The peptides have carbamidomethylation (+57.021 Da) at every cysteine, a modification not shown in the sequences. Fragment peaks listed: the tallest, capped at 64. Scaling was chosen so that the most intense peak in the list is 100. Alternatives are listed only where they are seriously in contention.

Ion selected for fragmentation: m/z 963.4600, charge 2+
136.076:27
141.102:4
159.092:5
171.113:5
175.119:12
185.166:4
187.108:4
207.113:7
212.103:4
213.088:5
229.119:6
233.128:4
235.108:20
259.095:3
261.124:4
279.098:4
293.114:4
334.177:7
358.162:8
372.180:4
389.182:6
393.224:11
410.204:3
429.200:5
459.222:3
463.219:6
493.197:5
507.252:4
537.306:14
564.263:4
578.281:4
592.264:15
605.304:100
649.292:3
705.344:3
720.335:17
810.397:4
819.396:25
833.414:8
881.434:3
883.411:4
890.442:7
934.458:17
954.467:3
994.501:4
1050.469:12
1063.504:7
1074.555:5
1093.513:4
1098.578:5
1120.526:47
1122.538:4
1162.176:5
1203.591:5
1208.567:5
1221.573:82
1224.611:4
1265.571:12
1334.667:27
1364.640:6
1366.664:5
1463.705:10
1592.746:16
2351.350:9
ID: YAVEEITGETLDPDFAR
Posterior probability: 99%
Molecular formula: C85H128N20O31; Matched intensity: 70%; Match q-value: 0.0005; Organism: Pseudomonas aeruginosa
Peak annotations: immonium Y = 136.076, internal AV = 171.113, y1 = 175.119, a2 = 207.113, internal DP = 213.088, internal VE = 229.119, b2 = 235.108, internal EE = 259.095, b3 = 334.177, internal VEE = 358.162, y3 = 393.224, internal AVEE = 429.200, y8-17(2+) = 459.222, b4 = 463.219, a5 = 564.263, b5 = 592.264, y5 = 605.304, b6 = 705.344, y6 = 720.335, y7 = 833.414, y8 = 934.458, y9 = 1063.504, b10 = 1093.513, y10 = 1120.526, y11 = 1221.573, y12 = 1334.667, y13 = 1463.705, y14 = 1592.746

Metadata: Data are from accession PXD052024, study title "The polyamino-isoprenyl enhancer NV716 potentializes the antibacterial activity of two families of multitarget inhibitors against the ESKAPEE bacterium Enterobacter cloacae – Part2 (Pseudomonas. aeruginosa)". The specimen is from Pseudomonas aeruginosa BWHPSA046. Recorded for this sample: strain: PAO1; material: total cell lysate; extract: streptavidin enrichment of desthiobiotin-clicked proteins. Protease used: trypsin. Measurements were performed with Q Exactive Plus as the instrument. Fragment m/z values are singly charged equivalents where a charge could be assigned, and as recorded otherwise.